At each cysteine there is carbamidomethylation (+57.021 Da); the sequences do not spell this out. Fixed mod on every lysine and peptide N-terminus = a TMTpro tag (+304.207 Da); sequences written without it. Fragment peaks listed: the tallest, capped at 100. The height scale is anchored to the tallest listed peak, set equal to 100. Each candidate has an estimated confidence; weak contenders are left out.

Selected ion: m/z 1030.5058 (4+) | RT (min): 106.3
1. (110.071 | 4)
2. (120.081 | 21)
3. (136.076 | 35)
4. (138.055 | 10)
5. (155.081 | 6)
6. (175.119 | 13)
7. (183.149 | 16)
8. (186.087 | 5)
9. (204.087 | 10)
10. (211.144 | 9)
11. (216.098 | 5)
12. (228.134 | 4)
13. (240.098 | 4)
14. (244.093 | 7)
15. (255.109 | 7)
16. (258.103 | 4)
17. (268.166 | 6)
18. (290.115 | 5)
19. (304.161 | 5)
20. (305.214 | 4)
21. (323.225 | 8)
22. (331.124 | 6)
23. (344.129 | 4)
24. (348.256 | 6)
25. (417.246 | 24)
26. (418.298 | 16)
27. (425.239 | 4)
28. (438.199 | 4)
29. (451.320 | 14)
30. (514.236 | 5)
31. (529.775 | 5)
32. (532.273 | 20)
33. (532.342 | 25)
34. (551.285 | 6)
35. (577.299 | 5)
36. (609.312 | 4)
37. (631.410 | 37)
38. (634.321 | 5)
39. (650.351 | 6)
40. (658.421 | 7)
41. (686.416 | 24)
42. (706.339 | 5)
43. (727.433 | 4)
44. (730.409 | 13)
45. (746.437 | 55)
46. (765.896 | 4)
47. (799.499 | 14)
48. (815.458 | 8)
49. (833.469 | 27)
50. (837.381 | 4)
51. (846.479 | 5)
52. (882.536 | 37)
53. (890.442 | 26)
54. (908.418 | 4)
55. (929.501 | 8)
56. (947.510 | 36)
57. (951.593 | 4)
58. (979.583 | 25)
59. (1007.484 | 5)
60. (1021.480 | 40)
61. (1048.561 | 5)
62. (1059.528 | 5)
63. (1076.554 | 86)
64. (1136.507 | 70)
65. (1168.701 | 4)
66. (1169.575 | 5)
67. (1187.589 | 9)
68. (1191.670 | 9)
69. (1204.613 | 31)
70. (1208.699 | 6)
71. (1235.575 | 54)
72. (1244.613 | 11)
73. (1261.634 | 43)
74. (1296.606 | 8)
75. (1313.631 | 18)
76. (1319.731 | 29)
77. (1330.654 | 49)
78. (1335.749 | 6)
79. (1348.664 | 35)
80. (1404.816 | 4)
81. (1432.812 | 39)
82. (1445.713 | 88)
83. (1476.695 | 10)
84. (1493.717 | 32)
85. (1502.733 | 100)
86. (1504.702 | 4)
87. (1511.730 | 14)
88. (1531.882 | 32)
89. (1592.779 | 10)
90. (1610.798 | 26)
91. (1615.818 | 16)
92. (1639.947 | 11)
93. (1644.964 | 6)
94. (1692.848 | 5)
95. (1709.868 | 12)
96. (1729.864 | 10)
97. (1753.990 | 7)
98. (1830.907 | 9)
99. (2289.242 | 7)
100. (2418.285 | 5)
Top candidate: LNVDSNEQGSYVVAMETFTNLGPIVDMCVVDLER
Confidence: 0.99
Lower-ranked matches: none in contention
Modified residues: only the fixed ones
Monoisotopic mass: 4117.9971 Da
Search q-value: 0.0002
Protein match: DNA damage-binding protein 1 (Ddb1, Q9ESW0)
Residues: 336-369
Protein's organism: Rattus norvegicus
Peak annotations: 175.119 = y(1); 304.161 = y(2); 417.246 = y(3); 532.273 = y(4); 730.409 = y(6); 890.442 = y(7); 1021.480 = y(8); 1136.507 = y(9); 1235.575 = y(10); 1445.713 = y(12); 1502.733 = y(13); 1615.818 = y(14); 1729.864 = y(15); 1830.907 = y(16); 418.298 = b(1); 532.342 = b(2); 631.410 = b(3); 746.437 = b(4); 833.469 = b(5); 947.510 = b(6); 1076.554 = b(7); 1204.613 = b(8); 1261.634 = b(9); 1348.664 = b(10); 1511.730 = b(11); 1610.798 = b(12); 1709.868 = b(13); 815.458 = b(5)-H2O; 929.501 = b(6)-H2O; 1059.528 = b(7)-NH3; 1187.589 = b(8)-NH3; 1244.613 = b(9)-NH3; 1330.654 = b(10)-H2O; 1493.717 = b(11)-H2O; 1592.779 = b(12)-H2O; 1692.848 = b(13)-NH3; 1048.561 = a(7); 155.081 = internal GP; 183.149 = internal PI-CO; 186.087 = internal QG; 211.144 = internal PI; 216.098 = internal TN; 228.134 = internal NL; 244.093 = internal NE; 268.166 = internal LGP; 331.124 = internal SNE; 425.239 = internal PIVD; 120.081 = immonium F; 136.076 = immonium Y; 305.214 = cleaved tag

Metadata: The sample comes from Rattus norvegicus. Sample conditions: material: hippocampus; time: aged (70 weeks old at start); tmt mix: ethanol gavage and water gavage rats; fraction: 1. The sample was digested using trypsin. The data come from Q Exactive HF.